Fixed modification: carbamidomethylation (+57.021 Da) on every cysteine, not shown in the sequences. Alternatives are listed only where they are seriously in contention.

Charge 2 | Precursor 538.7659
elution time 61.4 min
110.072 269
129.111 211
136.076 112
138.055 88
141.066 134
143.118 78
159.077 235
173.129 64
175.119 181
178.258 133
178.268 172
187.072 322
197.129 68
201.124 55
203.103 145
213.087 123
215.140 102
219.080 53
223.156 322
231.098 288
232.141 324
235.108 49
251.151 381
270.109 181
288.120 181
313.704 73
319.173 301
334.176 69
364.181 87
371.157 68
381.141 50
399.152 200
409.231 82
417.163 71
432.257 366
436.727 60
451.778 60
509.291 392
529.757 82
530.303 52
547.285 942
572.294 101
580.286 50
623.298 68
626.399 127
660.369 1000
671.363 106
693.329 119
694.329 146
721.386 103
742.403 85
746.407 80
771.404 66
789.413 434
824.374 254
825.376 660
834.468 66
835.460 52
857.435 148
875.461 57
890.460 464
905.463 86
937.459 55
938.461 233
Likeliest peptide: GETEIDISGR
Certainty: high, 99%
Modified residues: none; Chemical formula: C43H73N13O19; Calculated mass: 1075.5146 Da; Precursor error: +2.5 ppm; Bonds covered: 8 of 9; From protein: Adenine deaminase 1 (ade1, Q2K5M6); Species: Rhizobium etli; Neutral mass: 1075.517 Da
Peak assignments: a2 159.077; internal IS-CO 173.129; y1 175.119; b2 187.072; internal IS 201.124; internal ET-CO 203.103; internal ET-H2O 213.087; internal ET 231.098; y2 232.141; b3-H2O 270.109; b3 288.120; y3 319.173; b4-H2O 399.152; b4 417.163; y4 432.257; y8-H2O²⁺ 436.727; prec-H2O²⁺ 529.757; y5 547.285; y6 660.369; y7-H2O 771.404; y7 789.413; y8 890.460
Likely also present: GIYAVYPHR (2+, m/z 538.29): b3 334.176; y3 409.231; y4 572.294; y5 671.363; y6 742.403; y7 905.463

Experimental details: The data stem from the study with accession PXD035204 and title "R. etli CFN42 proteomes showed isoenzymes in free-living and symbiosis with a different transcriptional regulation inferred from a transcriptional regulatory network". Organism: Rhizobium etli CFN 42. Experimental condition: strain: CFN42; material: free-living cells; setting: free-living culture; time: 6 h growth; medium: minimal medium with ammonium chloride and succinate. Digest: trypsin. Recorded with HCD fragmentation (instrument: LTQ).